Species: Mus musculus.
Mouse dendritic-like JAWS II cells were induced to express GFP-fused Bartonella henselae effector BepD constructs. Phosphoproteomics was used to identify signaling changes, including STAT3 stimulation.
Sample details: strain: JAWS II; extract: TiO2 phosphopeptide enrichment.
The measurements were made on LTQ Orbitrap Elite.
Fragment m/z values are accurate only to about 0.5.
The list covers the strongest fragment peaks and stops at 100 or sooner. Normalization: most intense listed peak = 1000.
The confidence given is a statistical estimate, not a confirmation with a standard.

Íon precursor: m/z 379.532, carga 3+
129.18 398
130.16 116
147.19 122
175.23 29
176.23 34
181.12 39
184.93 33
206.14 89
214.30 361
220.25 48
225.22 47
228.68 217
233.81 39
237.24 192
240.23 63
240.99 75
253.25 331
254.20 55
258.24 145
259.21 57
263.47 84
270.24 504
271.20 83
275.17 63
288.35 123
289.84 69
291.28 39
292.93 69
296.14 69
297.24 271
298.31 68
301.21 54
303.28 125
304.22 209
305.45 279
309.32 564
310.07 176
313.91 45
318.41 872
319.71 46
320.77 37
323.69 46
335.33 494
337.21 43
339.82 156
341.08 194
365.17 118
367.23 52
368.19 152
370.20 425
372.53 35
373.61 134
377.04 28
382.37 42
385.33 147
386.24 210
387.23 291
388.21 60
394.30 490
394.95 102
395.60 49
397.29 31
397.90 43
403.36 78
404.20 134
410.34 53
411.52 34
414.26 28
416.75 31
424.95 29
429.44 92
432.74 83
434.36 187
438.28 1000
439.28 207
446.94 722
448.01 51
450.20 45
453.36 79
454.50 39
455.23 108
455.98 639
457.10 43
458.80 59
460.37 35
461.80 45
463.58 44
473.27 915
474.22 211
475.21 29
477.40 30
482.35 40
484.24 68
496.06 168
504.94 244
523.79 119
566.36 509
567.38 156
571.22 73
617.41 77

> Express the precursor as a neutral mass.
That works out to 1135.574 Da: (m/z − 1.00728) × 3.

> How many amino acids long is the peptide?
9 residues.

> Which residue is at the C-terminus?
Lysine, K.

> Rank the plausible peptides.
#1 LRPAKS[+79.9663]QEK - very strong

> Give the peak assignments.
  129.18 y1-H2O
  147.19 y1
  270.24 b2
  318.41 b6-H3PO4++
  382.37 b7-H3PO4++
  387.23 y3-NH3
  388.21 y3-NH3 isotope
  404.20 y3
  434.36 y7++
  438.28 b4
  439.28 b4 isotope
  446.94 b8-H3PO4++
  496.06 b8++
  566.36 b5
  567.38 b5 isotope
  571.22 y4

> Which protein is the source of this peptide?
SH3 and PX domain-containing protein 2B (Sh3pxd2b, A2AAY5), residues 667 to 675.